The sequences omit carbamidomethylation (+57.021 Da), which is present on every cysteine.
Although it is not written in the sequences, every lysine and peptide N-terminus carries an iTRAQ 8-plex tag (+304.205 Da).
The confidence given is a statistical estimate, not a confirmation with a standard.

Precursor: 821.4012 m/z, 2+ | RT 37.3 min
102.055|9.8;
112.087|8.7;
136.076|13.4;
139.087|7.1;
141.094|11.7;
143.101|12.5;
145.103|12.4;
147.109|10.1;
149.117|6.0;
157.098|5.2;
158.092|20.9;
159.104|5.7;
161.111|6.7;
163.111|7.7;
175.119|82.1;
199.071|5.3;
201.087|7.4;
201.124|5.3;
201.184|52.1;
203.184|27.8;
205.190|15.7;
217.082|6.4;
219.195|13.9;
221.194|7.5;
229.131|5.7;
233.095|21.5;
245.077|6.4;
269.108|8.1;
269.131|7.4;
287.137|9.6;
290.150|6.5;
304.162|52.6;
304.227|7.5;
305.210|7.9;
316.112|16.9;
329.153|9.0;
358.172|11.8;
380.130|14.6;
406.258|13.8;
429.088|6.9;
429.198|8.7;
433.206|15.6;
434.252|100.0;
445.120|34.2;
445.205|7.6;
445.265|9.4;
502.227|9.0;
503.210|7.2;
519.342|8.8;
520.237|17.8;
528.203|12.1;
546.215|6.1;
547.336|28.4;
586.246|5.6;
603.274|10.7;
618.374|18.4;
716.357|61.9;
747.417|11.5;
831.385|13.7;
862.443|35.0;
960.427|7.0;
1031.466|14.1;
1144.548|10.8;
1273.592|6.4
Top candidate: ELAEDIM(+15.99)SEER
How sure: 0.99
Next best: nothing close
Formula: C60[13C]7H112N17[15N]O27S; Mass error: +0.5 ppm; Source protein: Tetratricopeptide repeat protein 19, mitochondrial (Ttc19, D4A6D7); Position in protein: 209-219; Measured neutral mass: 1640.788 Da
Marked peaks:
102.055|9.8 = Imm-E;
112.087|8.7 = Imm-R-NH3;
136.076|13.4 = ?;
139.087|7.1 = ?;
141.094|11.7 = ?;
143.101|12.5 = ?;
145.103|12.4 = ?;
147.109|10.1 = ?;
149.117|6.0 = ?;
157.098|5.2 = ?;
158.092|20.9 = y1-NH3;
159.104|5.7 = ?;
161.111|6.7 = ?;
163.111|7.7 = ?;
175.119|82.1 = y1;
199.071|5.3 = int SE-H2O;
201.087|7.4 = int AE;
201.124|5.3 = ?;
201.184|52.1 = ?;
203.184|27.8 = ?;
205.190|15.7 = ?;
217.082|6.4 = int SE;
219.195|13.9 = ?;
221.194|7.5 = ?;
229.131|5.7 = ?;
233.095|21.5 = ?;
245.077|6.4 = int ED;
269.108|8.1 = ?;
269.131|7.4 = ?;
287.137|9.6 = y2-NH3;
290.150|6.5 = ?;
304.162|52.6 = y2;
304.227|7.5 = ?;
305.210|7.9 = intact tag;
316.112|16.9 = int AED;
329.153|9.0 = ?;
358.172|11.8 = ?;
380.130|14.6 = ?;
406.258|13.8 = a1;
429.088|6.9 = ?;
429.198|8.7 = int LAED;
433.206|15.6 = y3;
434.252|100.0 = b1;
445.120|34.2 = ?;
445.205|7.6 = ?;
445.265|9.4 = ?;
502.227|9.0 = y4-H2O;
503.210|7.2 = y4-NH3;
519.342|8.8 = a2;
520.237|17.8 = y4;
528.203|12.1 = ?;
546.215|6.1 = ?;
547.336|28.4 = b2;
586.246|5.6 = ?;
603.274|10.7 = y5-CH4SO;
618.374|18.4 = b3;
716.357|61.9 = y6-CH4SO;
747.417|11.5 = b4;
831.385|13.7 = y7-CH4SO;
862.443|35.0 = b5;
960.427|7.0 = y8-CH4SO;
1031.466|14.1 = y9-CH4SO;
1144.548|10.8 = y10-CH4SO;
1273.592|6.4 = ?

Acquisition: Material from Rattus rattus was analysed. Experimental condition: material: INS-1E insulinoma cells; strain: INS-1E. enzyme=trypsin. Acquisition: HCD on LTQ Orbitrap Velos.